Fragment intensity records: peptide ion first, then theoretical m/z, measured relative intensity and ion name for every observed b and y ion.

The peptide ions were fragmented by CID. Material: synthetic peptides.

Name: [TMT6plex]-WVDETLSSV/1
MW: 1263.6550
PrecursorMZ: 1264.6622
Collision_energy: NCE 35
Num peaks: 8
416.250 12 b1
515.318 17 b2
630.345 92 b3
759.387 47 b4
860.435 72 b5
973.519 100 b6
1060.551 82 b7
1147.583 33 b8

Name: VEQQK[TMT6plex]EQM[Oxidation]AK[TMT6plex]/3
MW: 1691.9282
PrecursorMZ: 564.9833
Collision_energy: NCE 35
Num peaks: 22
229.118 13 b2
297.678 10 y3^2+
357.177 13 b3
361.707 20 y4^2+
376.276 43 y1
421.750 42 b5^2+
426.228 5 y5^2+
447.313 90 y2
485.235 23 b4
486.272 77 b6^2+
550.301 100 b7^2+
594.348 78 y3
604.857 53 y6^2+
623.819 38 b8^2+
659.337 32 b9^2+
668.887 47 y7^2+
722.407 37 y4
732.916 27 y8^2+
842.493 10 b5
851.449 18 y5
971.536 20 b6
1099.594 3 b7

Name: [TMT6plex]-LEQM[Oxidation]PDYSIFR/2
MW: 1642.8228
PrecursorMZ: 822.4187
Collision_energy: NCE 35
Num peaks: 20
322.187 2 y2
343.254 8 b1
400.701 1 y6^2+
435.271 1 y3
472.297 17 b2
522.303 3 y4
600.355 12 b3
651.295 1 y10^2+
685.367 100 y5
747.391 16 b4
800.394 3 y6
897.446 21 y7
959.471 41 b6
1044.482 3 y8
1122.534 2 b7
1172.541 4 y9
1209.566 1 b8
1301.583 5 y10
1322.650 2 b9
1469.718 4 b10

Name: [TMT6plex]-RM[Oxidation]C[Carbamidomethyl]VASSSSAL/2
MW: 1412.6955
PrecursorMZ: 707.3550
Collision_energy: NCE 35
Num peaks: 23
290.171 2 y3
377.203 2 y4
386.271 6 b1
432.225 4 b5^2+
464.235 2 y5
475.741 5 b6^2+
519.257 10 b7^2+
533.307 2 b2
551.267 6 y6
562.773 20 b8^2+
606.289 67 b9^2+
622.304 6 y7
641.808 100 b10^2+
693.337 2 b3
721.373 2 y8
792.406 8 b4
863.443 8 b5
881.403 2 y9
950.475 4 b6
1037.507 4 b7
1124.539 3 b8
1211.571 2 b9
1282.608 1 b10

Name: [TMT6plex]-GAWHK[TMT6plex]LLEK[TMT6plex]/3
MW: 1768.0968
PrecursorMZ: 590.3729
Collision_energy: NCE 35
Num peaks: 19
188.642 2 y1^2+
287.192 7 b1
341.187 1 b4^2+
358.229 14 b2
376.276 46 y1
505.318 56 y2
519.816 100 b5^2+
544.308 19 b3
544.876 67 y5^2+
576.358 89 b6^2+
613.405 38 y6^2+
618.402 49 y3
632.900 66 b7^2+
681.367 18 b4
697.421 67 b8^2+
706.445 32 y7^2+
731.486 45 y4
741.964 13 y8^2+
1088.744 2 y5

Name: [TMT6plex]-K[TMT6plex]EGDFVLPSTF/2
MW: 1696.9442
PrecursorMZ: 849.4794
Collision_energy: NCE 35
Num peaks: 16
267.134 4 y2
354.166 1 y3
451.219 32 y4
518.297 13 b5^2+
564.303 11 y5
567.832 44 b6^2+
587.428 3 b1
624.374 95 b7^2+
672.900 6 b8^2+
716.471 22 b2
766.940 10 b10^2+
810.440 5 y7
888.519 29 b4
1035.588 7 b5
1134.656 31 b6
1247.740 100 b7

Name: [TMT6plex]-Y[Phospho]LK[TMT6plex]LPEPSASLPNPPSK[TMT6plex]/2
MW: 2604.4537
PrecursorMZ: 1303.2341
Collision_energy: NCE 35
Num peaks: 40
376.276 8 y1
463.308 4 y2
473.200 5 b1
560.361 12 y3
570.335 1 y9^2+
586.284 3 b2
657.413 100 y4
726.898 1 y12^2+
733.907 1 b8^2+
769.425 1 b9^2+
771.456 5 y5
775.425 1 y13^2+
831.967 3 y14^2+
868.509 70 y6
869.483 24 b11^2+
918.010 3 b12^2+
943.542 17 b3
975.031 4 b13^2+
981.593 12 y7
1010.596 5 y15^2+
1023.557 3 b14^2+
1056.626 60 b4
1067.138 11 y16^2+
1068.625 12 y8
1072.084 2 b15^2+
1115.600 4 b16^2+
1139.662 12 y9
1153.679 2 b5
1226.694 6 y10
1282.721 36 b6
1323.747 29 y11
1379.774 1 b7
1452.790 2 y12
1466.806 2 b8
1537.843 4 b9
1549.842 43 y13
1662.926 7 y14
1737.959 14 b11
1835.012 1 b12
1949.055 43 b13

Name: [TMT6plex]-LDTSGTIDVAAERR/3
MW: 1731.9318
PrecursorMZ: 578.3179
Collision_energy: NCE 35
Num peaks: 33
166.114 16 y2^2+
175.119 14 y1
230.635 13 y3^2+
266.154 3 y4^2+
301.672 12 y5^2+
331.220 17 y2
343.254 10 b1
351.206 100 y6^2+
408.720 7 y7^2+
458.281 43 b2
460.263 7 y3
465.262 4 y8^2+
515.786 10 y9^2+
531.300 13 y4
544.296 7 y10^2+
559.329 12 b3
587.812 3 y11^2+
602.337 19 y5
638.336 85 y12^2+
646.361 14 b4
695.850 20 y13^2+
701.405 63 y6
703.382 17 b5
779.917 86 b13^2+
804.430 34 b6
816.432 7 y7
917.514 6 b7
929.516 1 y8
1032.541 74 b8
1131.609 4 b9
1202.647 3 b10
1273.684 2 b11
1402.726 19 b12

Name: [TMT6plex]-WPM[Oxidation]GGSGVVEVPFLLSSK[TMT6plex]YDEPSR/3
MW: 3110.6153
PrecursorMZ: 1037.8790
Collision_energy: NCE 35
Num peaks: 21
359.204 3 y3
416.250 5 b1
488.246 8 y4
766.337 1 y6
884.478 6 y13^2+
918.434 1 b7
934.012 2 y14^2+
998.533 1 y15^2+
1017.503 100 b8
1126.112 1 y18^2+
1173.650 1 b18^2+
1210.627 1 y8
1226.650 1 y21^2+
1245.614 2 b10
1297.659 2 y9
1312.695 18 b20^2+
1344.682 4 b11
1348.694 15 y23^2+
1377.217 5 b21^2+
1410.743 2 y10
1767.948 4 y13

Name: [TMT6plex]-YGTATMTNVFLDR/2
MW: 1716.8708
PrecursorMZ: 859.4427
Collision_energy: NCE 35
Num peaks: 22
290.146 3 y2
393.234 28 b1
403.230 5 y3
450.255 19 b2
550.298 20 y4
551.303 34 b3
622.340 32 b4
649.367 10 y5
723.387 43 b5
763.410 13 y6
864.457 10 y7
955.476 18 b7
995.498 24 y8
1069.519 39 b8
1096.546 44 y9
1167.583 38 y10
1168.587 62 b9
1268.630 21 y11
1315.655 24 b10
1325.652 76 y12
1428.740 10 b11
1543.766 100 b12

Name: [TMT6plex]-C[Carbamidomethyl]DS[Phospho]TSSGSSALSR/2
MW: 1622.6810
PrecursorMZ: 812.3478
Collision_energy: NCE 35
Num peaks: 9
505.228 8 b2
533.304 2 y5
620.336 2 y6
677.358 3 y7
764.390 100 y8
773.274 7 b4
851.422 2 y9
952.469 7 y10
1119.468 4 y11